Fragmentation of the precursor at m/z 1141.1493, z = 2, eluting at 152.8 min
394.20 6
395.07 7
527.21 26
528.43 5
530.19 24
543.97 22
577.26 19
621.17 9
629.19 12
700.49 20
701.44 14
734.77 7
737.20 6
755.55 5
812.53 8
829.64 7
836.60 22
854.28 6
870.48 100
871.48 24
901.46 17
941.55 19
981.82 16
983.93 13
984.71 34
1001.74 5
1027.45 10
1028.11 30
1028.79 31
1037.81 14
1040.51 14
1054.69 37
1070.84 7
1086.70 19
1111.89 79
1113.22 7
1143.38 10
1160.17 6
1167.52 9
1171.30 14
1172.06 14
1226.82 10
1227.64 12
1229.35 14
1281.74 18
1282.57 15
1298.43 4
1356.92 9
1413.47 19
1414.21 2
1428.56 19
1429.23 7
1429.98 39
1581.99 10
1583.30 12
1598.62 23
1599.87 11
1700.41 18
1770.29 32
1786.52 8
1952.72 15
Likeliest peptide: VQPGDSVAVFGLGAIGLAVVQGAR - probable
PTMs: none
Explained intensity: 40%
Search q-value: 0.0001
From protein: S-(hydroxymethyl)glutathione dehydrogenase (frmA, Q8X5J4)
Order not fixed by the main ion series: V1-Q2, P3-V9, G11-L12, G16-L17, V20-R24
What each peak is: 530.19 y5, 629.19 y6, 700.49 y7, 737.20 b8-NH3, 870.48 y9, 871.48 y9 13C, 941.55 y20-H2O²⁺, 1027.45 y22²⁺, 1040.51 b11-NH3, 1054.69 y11, 1111.89 y12, 1227.64 b13, 1281.74 y14, 1282.57 y14 13C, 1298.43 b14, 1428.56 y15, 1581.99 b17

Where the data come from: Sample source (organism): Escherichia coli. Experimental condition: material: cells. Peptides were generated by digestion with trypsin. Spectra were acquired by CID fragmentation; the instrument was LTQ Orbitrap Elite. The fragment scans are low resolution (about ±0.5 m/z).